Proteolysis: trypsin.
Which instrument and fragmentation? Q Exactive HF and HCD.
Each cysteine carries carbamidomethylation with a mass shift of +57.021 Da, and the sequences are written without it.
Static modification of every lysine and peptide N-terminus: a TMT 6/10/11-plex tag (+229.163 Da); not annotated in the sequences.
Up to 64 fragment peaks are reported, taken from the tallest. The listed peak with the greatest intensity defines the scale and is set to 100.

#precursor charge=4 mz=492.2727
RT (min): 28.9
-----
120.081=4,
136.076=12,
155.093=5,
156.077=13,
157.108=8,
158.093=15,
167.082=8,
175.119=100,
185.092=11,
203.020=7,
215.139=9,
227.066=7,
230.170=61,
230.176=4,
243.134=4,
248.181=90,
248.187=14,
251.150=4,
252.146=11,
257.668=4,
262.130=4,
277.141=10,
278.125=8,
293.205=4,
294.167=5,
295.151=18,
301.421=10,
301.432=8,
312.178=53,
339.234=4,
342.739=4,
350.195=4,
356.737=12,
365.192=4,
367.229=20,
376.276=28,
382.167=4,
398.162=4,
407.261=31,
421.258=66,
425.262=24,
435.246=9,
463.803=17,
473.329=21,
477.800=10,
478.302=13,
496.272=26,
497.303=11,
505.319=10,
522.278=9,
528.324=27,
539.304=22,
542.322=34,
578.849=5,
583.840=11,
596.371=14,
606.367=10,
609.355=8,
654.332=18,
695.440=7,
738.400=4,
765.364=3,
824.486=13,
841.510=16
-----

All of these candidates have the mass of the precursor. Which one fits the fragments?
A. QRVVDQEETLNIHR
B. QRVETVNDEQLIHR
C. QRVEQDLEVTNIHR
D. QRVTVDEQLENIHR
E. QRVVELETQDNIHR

E, QRVVELETQDNIHR.

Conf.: very strong, 99%
Peak identities: y1 175.119 | b5^2 421.258 | cleaved tag 230.170 | y2 312.178 | b7^2 542.322 | y3 425.262 | y4 539.304 | y5 654.332 | y7^3 295.151 | b5 841.510 | y1-17 158.093 | b3-17 596.371 | b5-17 824.486 | b4^2 356.737 | b8-18^2 583.840 | b2-17 497.303 | b6^2 477.800 | internal EL-28 215.139 | y4-17 522.278 | y1-18 157.108 | b4-17 695.440 | y2-18 294.167 | b2^2 257.668 | internal IH 251.150 | internal EL 243.134 | internal NIH 365.192 | y6-17 765.364